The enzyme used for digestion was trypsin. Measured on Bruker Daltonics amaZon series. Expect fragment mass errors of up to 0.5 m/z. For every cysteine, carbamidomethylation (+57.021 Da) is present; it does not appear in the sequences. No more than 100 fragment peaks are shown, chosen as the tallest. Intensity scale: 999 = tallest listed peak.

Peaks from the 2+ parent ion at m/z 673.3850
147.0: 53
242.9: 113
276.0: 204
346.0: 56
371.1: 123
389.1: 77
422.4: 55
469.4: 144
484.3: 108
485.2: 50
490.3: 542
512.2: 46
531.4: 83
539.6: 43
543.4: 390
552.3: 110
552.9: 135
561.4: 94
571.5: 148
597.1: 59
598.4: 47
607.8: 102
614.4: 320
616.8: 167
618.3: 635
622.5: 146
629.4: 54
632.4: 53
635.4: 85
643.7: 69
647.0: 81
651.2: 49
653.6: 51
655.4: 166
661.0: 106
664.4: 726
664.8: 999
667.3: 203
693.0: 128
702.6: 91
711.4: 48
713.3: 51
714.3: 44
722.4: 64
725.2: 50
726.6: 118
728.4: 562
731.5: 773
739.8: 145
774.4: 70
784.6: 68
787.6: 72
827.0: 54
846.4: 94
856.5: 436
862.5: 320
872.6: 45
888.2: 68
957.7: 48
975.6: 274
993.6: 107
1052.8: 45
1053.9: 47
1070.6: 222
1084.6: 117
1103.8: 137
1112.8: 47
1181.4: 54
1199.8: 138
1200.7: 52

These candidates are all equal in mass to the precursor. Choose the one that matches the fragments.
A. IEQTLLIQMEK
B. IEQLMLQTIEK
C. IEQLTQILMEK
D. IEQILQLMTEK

IEQLMLQTIEK, candidate B. In terms of matched b and y ions, the counts are 10 for A, 19 for B, 13 for C and 14 for D.

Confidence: near certain
Explained peaks: 147.0: y1 +K; 389.1: y3 +IE; 490.3: y4 +T; 618.3: y5 +Q; 731.5: y6 +L; 862.5: y7 +M; 975.6: y8 +L; 1103.8: y9 +Q; 552.3: y9++; 616.8: y10++ +E; 371.1: b3 +IEQ; 484.3: b4 +L; 728.4: b6 +ML; 856.5: b7 +Q; 1070.6: b9 +TI; 1199.8: b10 +E; 543.4: y9-H2O++; 607.8: y10-H2O++; 598.4: b5-NH3; 711.4: b6-NH3; 664.8: precursor-H2O++; 1200.7: b10 isotope